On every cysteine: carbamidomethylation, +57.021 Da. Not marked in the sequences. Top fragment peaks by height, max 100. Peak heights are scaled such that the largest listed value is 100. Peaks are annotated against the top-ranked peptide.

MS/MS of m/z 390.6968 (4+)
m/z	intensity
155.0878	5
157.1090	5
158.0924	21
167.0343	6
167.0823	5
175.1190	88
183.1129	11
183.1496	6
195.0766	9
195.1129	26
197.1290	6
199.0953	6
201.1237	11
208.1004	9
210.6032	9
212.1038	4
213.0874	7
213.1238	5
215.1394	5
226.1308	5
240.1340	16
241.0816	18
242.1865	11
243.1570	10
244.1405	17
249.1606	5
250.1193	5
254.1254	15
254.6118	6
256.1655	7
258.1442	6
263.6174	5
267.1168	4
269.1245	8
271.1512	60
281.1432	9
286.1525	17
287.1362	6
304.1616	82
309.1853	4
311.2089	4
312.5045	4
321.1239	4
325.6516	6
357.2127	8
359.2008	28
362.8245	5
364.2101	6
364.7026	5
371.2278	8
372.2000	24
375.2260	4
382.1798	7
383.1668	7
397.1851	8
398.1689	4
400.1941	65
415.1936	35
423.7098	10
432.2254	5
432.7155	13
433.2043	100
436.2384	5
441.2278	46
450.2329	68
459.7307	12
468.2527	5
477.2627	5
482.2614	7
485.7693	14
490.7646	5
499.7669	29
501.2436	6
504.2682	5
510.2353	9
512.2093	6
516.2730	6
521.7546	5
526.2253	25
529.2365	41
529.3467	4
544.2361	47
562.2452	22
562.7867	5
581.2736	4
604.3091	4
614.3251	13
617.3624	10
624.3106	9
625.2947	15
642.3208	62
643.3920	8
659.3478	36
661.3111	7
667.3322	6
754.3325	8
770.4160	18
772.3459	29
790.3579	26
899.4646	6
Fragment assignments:
ion	m/z
y_1 +R	175.1190
y_2 +E	304.1616
y_3 +E	433.2043
y_4 +E	562.2452
y_5 +V	661.3111
y_6 +E	790.3579
y_7^2 +K	459.7307
y_8^2 +L	516.2730
b_2 +RN	271.1512
b_3 +E	400.1941
b_4 +E	529.2365
b_5 +L	642.3208
b_6 +K	770.4160
b_7 +E	899.4646
b_7^2	450.2329
b_8^2 +V	499.7669
y_1-18	157.1090
y_1-17	158.0924
y_2-18	286.1525
y_2-17	287.1362
y_3-18	415.1936
y_3-18^2	208.1004
y_4-18	544.2361
y_6-18	772.3459
b_2-17	254.1254
b_3-18	382.1798
b_3-17	383.1668
b_4-17	512.2093
b_5-18	624.3106
b_5-17	625.2947
b_7-18^2	441.2278
b_8-18^2	490.7646
a_2	243.1570
a_3	372.2000
a_4	501.2436
a_5	614.3251
int KE-18	240.1340
int LK	242.1865
int KE	258.1442
int KEV	357.2127
int ELK	371.2278
Peptide: RNEELKEVEEER
Certainty: 99%
Modifications: none; Formula: C63H106N20O26; Theoretical neutral mass: 1558.7587 Da; Error: -0.4 ppm; Share of listed intensity explained: 69%; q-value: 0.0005; Organism: Homo sapiens

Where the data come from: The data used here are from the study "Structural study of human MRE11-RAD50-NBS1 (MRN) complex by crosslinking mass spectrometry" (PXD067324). Source organism: Homo sapiens. The sample: material: purified recombinant MRN complex with ATM and DNA; strain: Expi293F (expression host); treatment: BS3 crosslinking with 80 bp dsDNA, ATP and ATM; extract: in-gel trypsin digest. The protease here was trypsin. The peptides were measured on Orbitrap Exploris 480. The peak lists were processed by MaxQuant, which moves fragments of known charge to their 1+ m/z.